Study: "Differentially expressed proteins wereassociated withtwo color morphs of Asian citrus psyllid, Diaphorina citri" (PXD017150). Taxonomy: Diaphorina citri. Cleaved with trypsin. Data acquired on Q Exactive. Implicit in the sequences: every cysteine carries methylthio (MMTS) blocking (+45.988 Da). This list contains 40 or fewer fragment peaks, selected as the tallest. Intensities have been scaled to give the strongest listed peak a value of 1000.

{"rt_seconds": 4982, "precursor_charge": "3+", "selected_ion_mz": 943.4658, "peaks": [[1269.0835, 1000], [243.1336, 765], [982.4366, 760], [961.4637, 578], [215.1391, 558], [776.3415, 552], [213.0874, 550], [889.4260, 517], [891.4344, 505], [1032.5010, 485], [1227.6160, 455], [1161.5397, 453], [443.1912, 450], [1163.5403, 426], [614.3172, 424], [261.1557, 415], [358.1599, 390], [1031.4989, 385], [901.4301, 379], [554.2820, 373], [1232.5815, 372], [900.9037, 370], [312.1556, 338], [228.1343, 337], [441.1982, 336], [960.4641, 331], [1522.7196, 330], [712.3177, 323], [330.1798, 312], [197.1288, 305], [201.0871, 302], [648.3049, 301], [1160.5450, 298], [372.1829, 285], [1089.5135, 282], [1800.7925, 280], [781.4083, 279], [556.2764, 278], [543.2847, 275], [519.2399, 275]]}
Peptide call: LEVEKDELQAALEEAEAALEQEENK [0.90]
Chemical formula: C119H194N30O49; Calculated monoisotopic mass: 2827.3611 Da; Bond coverage: 8 of 24; Protein: Myosin heavy chain, muscle-like (LOC103512418, A0A3Q0IZQ4); Organism: Diaphorina citri; Observed mass: 2827.376 Da
Fragment matches: 243.13 b2, 961.46 b18-H2O²⁺, 215.14 a2, 776.34 y6, 889.43 y7, 1032.50 y9 iso1, 261.16 y2, 358.16 internal EVE, 1031.50 y9, 960.46 y8, 1160.55 y10, 519.24 y4